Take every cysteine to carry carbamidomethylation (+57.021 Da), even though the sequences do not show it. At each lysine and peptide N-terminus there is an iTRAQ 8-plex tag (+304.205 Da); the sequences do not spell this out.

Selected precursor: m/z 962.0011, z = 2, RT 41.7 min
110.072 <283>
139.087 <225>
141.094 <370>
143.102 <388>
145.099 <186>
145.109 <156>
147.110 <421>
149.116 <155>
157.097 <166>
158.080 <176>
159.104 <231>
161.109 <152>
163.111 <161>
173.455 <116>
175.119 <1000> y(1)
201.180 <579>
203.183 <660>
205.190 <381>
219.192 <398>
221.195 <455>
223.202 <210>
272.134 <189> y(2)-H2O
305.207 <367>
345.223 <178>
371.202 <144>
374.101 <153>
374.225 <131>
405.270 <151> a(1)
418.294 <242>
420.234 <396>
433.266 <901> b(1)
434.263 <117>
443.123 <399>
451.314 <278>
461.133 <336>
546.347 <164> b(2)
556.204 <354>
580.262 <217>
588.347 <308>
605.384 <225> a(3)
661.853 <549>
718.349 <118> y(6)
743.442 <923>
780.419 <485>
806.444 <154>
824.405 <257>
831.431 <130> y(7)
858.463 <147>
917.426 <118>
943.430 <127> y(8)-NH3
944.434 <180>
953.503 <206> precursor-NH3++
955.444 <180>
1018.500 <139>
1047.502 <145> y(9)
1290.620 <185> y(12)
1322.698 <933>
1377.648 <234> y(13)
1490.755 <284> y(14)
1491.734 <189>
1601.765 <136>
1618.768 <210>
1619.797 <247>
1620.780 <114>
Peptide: QLSSGVSEIQQTADR
Match confidence: 99%
Calculated mass: 1922.0012 Da
Precursor error: -7.0 ppm
Intensity explained: 22%
Bonds covered: 7 of 14
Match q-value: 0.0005
Order not fixed by the main ion series: S4-V6, S7-E8, Q10-D14

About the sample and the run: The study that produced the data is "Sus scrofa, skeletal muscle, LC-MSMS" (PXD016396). Species: Sus scrofa domesticus. Recorded for this sample: run type: fraction series; strain: Duroc x Landrace x Large White crossbred; material: longissimus dorsi skeletal muscle; multiplexed diets: control (1.31% lysine), lysine deficiency (0.83% lysine), lysine rescue, pooled reference; fraction: 10. The proteins were cleaved with trypsin. Peptides were fragmented with HCD and the spectra were recorded on Orbitrap Fusion.